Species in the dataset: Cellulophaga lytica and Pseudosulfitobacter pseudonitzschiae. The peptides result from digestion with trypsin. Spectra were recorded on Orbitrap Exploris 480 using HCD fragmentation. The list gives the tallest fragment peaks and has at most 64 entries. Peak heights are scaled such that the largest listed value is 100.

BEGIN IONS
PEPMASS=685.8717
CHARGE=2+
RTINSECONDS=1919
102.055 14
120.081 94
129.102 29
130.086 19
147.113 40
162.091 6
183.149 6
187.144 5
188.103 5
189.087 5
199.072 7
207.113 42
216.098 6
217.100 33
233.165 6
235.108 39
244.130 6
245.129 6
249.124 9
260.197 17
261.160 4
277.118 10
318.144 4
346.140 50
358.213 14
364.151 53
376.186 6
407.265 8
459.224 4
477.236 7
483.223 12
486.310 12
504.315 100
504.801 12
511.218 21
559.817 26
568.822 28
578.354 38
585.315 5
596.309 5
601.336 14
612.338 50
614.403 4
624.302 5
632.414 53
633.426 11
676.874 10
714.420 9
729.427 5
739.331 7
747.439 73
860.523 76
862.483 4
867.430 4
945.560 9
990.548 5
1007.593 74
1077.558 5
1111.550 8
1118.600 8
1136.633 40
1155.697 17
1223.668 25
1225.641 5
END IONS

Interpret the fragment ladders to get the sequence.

Given a precursor m/z of 685.8717 and a charge of 2+, the neutral mass equals 1369.729 Da.

y series (read from the C-terminus; start 19.018, water plus a proton):
y1 147.113: +128.095 = K
y2 260.197: +113.084 = L/I
y3 407.265: +147.068 = F
y4 504.315: +97.050 = P
y5 632.414: +128.099 = K
y6 747.439: +115.025 = D
y7 860.523: +113.084 = L/I
y8 1007.593: +147.070 = F
y9 1136.633: +129.040 = E
y10 1223.668: +87.035 = S
Mass difference, last y ion to MH+: 147.07 = F

b-ion ladder, read starting at the N-terminus, from a single proton (1.007):
b2 235.108: +234.101 = a gap consistent with A + Y, or F + S, or H + P
b3 364.151: +129.043 = E
b4 511.218: +147.067 = F
b5 624.302: +113.084 = L/I
b6 739.331: +115.029 = D
b7 867.430: +128.099 = K
b9 1111.550: +244.120 = a gap consistent with F + P, or L/I + M
The last b ion falls 241.18 short of MH+ minus water, which corresponds to a gap consistent with K + L/I

The match is the peptide FSEFLDKPFLK. Its calculated mass is 1369.728 Da. Note that the steps do not separate L from I.

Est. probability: 99%
Fragment matches: y1 +K at 147.11 | y2 +L at 260.20 | y3 +F at 407.27 | y4 +P at 504.32 | y5 +K at 632.41 | y6 +D at 747.44 | y7 +L at 860.52 | y8 +F at 1007.59 | y9 +E at 1136.63 | y9 2+ at 568.82 | y10 +S at 1223.67 | y10 2+ at 612.34 | b2 +FS at 235.11 | b3 +E at 364.15 | b4 +F at 511.22 | b5 +L at 624.30 | b6 +D at 739.33 | b7 +K at 867.43 | b9 +PF at 1111.55 | y1-H2O at 129.10 | y1-NH3 at 130.09 | y4-H2O at 486.31 | y6-H2O at 729.43 | y9-H2O 2+ at 559.82 | b2-H2O at 217.10 | b3-H2O at 346.14 | a2 at 207.11 | a4 at 483.22 | a5 at 596.31 | int. FL-CO at 233.17 | int. DK at 244.13 | int. PF at 245.13 | int. EF-CO at 249.12 | int. FL at 261.16 | int. EF at 277.12 | int. PFL at 358.21 | int. FLD at 376.19 | int. SEFL at 477.24 | immonium E at 102.06 | immonium F at 120.08